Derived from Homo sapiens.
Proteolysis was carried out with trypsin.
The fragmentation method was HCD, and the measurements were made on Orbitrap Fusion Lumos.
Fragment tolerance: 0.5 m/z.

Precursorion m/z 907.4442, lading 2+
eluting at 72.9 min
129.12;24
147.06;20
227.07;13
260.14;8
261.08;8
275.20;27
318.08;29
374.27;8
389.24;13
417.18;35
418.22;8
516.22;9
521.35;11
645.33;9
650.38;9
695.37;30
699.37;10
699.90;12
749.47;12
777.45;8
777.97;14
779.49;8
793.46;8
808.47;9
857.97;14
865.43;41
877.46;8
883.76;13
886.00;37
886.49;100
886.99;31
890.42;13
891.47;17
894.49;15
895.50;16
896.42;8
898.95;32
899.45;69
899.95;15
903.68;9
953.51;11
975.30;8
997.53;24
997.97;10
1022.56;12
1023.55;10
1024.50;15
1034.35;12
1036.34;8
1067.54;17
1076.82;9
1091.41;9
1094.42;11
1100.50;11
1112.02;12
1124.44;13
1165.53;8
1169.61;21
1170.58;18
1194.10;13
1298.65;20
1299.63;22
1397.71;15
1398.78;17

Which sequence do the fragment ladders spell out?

The neutral mass of the precursor (m/z 907.4442, 2+) is 1812.874 Da.

Beginning at water plus a proton (19.018), read the y ions from the C-terminus:
y1 147.06: +128.04 = K/Q
y2 275.20: +128.14 = K/Q
y3 374.27: +99.07 = V
y4 521.35: +147.08 = F
y5 650.38: +129.03 = E
y6 779.49: +129.11 = E
y7 894.49: +115.00 = D
y8 1022.56: +128.07 = K/Q
y9 1169.61: +147.05 = F
y10 1298.65: +129.04 = E
y11 1397.71: +99.06 = V
Going from the last y ion to the whole peptide (MH+): 416.17 = a gap, left open

b ions in order from the N-terminus, measured from a proton (1.007):
b2 261.08: +260.07 = a gap, perhaps E + M, or F + L/I, or L/I + M(+15.99), or P + Y
b3 318.08: +57.00 = G
b4 417.18: +99.10 = V
b5 516.22: +99.04 = V
b6 645.33: +129.11 = E

Putting the steps together: [gap 260.07]GVVEF(K/Q)DEEFV(K/Q)(K/Q). This is not a full sequence.

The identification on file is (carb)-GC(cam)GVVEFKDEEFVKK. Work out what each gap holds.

260.07 Da is (carb)-GC(cam), whose residues add up to 260.058.
Total: 1812.872 Da calculated, 1812.874 Da from the precursor.

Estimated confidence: 90%
Peak identities: y1-H2O (129.12), y1 (147.06), b2 (261.08), y2 (275.20), b3 (318.08), y3 (374.27), a4 (389.24), b4 (417.18), b4 13C (418.22), b5 (516.22), y4 (521.35), b6 (645.33), y5 (650.38), y11++ (699.37), y13++ (777.45), y6 (779.49), y7-NH3 (877.46), y7 (894.49), y8 (1022.56), y8 13C (1023.55), y9 (1169.61), y9 13C (1170.58), y10 (1298.65), y11 (1397.71)